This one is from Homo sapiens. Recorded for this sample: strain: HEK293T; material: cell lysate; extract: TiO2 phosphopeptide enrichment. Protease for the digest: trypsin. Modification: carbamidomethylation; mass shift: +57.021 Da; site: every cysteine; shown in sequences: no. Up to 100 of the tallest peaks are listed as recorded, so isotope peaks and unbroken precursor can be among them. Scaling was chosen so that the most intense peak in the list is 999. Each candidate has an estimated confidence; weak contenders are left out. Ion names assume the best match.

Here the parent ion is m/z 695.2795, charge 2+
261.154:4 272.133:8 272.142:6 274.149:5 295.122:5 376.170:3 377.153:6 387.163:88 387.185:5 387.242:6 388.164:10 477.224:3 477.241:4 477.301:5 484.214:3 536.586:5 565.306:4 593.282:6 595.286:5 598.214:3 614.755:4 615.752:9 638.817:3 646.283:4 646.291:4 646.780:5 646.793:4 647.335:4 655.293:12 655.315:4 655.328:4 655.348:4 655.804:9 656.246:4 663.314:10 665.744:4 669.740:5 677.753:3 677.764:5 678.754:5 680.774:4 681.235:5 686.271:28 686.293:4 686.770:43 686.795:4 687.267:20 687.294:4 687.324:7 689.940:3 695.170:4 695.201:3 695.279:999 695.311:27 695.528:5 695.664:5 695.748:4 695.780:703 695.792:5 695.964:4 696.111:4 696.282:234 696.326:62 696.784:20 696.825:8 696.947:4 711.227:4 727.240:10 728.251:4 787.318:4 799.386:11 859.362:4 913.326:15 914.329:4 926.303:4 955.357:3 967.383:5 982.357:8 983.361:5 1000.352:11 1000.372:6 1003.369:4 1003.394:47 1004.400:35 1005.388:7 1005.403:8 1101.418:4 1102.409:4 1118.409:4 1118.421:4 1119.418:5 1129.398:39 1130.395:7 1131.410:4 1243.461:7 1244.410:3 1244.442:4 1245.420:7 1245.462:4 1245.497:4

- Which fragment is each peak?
  y2 +NK 261.154, y4 +SE 477.224, y5 +W 663.314, y7 +PY(+79.97) 1003.394, y8 +D 1118.421, b2 +RD 272.133, b3 +D 387.163, b4 +P 484.214, b5 +Y(+79.97) 727.240, b6 +W 913.326, b7 +S 1000.352, b8 +E 1129.398, b9 +N 1243.461, y5-NH3 646.283, b7-H2O 982.357, parent-H3PO4++ 646.291, parent-H2O++ 686.271, parent-NH3++ 686.770, parent++ 695.279, b3 iso1 388.164, parent-H3PO4++ iso1 646.793, parent-NH3++ iso1 687.267, b6 iso1 914.329, b7-H2O iso1 983.361, y7 iso1 1004.400, y7 iso2 1005.403, y8 iso1 1119.418, b8 iso1 1130.395

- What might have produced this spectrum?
  RDDPY(+79.97)WSENK (99%)

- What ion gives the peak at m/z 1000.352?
  Ion b7 is the peak at m/z 1000.352: the first 7 residues (RDDPYWS), charge 1+.

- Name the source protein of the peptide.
  SAFB-like transcription modulator (SLTM, Q9NWH9), residues 736 to 745.

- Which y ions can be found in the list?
  y2, y4, y5, y7 and y8.

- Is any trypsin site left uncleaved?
  1 missed, following R1.